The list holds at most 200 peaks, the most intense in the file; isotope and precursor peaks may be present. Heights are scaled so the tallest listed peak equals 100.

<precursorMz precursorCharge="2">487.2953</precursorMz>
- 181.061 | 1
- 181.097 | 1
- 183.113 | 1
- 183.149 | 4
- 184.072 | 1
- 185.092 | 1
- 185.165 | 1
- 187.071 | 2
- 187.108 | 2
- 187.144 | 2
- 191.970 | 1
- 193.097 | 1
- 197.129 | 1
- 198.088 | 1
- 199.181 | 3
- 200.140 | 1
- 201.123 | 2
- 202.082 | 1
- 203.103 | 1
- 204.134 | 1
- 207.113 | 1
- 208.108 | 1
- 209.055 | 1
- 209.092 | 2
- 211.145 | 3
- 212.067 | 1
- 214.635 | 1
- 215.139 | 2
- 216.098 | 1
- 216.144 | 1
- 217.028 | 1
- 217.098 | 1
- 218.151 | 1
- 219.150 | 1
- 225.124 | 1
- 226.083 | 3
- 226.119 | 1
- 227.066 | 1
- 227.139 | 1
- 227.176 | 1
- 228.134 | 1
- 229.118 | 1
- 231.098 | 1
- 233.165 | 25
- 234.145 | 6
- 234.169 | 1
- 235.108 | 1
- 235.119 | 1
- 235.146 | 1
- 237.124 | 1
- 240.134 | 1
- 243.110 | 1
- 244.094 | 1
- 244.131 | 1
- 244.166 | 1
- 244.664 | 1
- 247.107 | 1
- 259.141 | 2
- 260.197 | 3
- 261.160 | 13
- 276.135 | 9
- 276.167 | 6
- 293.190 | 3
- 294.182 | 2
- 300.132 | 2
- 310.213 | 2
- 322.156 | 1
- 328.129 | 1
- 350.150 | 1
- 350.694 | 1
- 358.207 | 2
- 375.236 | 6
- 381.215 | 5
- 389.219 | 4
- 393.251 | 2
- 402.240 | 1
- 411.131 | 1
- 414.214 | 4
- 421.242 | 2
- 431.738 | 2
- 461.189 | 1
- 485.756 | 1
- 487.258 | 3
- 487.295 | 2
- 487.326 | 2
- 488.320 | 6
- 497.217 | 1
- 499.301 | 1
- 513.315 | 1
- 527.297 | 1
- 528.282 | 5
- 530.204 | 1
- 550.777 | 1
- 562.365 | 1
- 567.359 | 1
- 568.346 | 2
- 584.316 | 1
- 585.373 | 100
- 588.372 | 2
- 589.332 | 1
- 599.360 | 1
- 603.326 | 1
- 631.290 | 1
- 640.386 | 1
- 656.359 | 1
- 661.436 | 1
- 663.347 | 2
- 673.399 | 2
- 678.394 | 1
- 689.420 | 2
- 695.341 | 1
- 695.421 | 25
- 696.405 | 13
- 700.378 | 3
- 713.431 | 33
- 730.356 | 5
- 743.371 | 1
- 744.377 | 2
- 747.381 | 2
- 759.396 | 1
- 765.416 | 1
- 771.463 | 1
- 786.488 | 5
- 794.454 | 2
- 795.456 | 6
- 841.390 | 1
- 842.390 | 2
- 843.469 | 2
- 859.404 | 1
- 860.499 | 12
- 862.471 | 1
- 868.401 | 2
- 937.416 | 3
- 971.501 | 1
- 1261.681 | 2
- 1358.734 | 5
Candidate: IFQPIVTR (confidence 0.99)
Modifications: none; Calculated monoisotopic mass: 972.5757 Da; Backbone bonds with an ion: 6 of 7; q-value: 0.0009; Order taken from the database: T7-R8
Fragment matches: 183.113 internal-VT-H2O | 183.149 internal-PI-CO | 201.123 internal-VT | 211.145 internal-PI | 226.119 internal-QP | 233.165 a_2 | 234.169 a_2 iso1 | 244.664 y_4(2+) | 259.141 y_2-NH3 | 261.160 b_2 | 276.135 internal-FQ | 276.167 y_2 | 293.190 y_5(2+) | 310.213 internal-PIV | 358.207 y_3-NH3 | 375.236 y_3 | 389.219 b_3 | 487.295 precursor(2+) | 567.359 y_5-H2O | 568.346 y_5-NH3 | 585.373 y_5 | 599.360 b_5 | 695.421 y_6-H2O | 696.405 y_6-NH3 | 713.431 y_6 | 843.469 y_7-NH3 | 860.499 y_7

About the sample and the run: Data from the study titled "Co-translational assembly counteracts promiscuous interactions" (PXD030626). Species of origin: Saccharomyces cerevisiae. Sample conditions: material: affinity pull-down eluate. Digested with trypsin. Instrument of acquisition: Orbitrap Fusion Lumos. Fragments with a clear isotope pattern were recalculated as singly charged ions.